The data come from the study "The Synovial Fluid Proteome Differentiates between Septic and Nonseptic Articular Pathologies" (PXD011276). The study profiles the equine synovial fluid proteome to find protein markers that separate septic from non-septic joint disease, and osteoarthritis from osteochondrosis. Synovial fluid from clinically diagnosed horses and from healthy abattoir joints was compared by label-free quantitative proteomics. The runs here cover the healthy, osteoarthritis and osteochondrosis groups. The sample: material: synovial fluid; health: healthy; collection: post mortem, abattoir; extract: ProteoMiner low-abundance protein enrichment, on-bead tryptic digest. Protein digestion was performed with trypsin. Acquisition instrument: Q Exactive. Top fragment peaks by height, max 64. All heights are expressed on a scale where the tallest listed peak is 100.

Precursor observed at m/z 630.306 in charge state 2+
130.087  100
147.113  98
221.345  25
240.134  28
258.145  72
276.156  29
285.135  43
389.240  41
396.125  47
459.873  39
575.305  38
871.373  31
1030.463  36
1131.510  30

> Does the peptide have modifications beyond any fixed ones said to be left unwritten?
Yes. What should be reported: carbamidomethylation on C4.

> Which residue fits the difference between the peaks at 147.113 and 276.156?
The spacing comes out at 129.043. That corresponds to glutamate (E), residue mass 129.043.

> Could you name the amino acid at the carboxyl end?
That is lysine (K).

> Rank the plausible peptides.
KTSC[Carbamidomethyl]AHADLEK
Confidence in the match: 99%
Other possibilities: none

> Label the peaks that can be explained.
y1-NH3 at 130.087, y1 at 147.113, y2-H2O at 258.145, y2 at 276.156, y3 at 389.240, y5 at 575.305, b8 at 871.373, y9 at 1030.463, y10 at 1131.510

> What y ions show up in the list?
y1, y2, y3, y5, y9 and y10.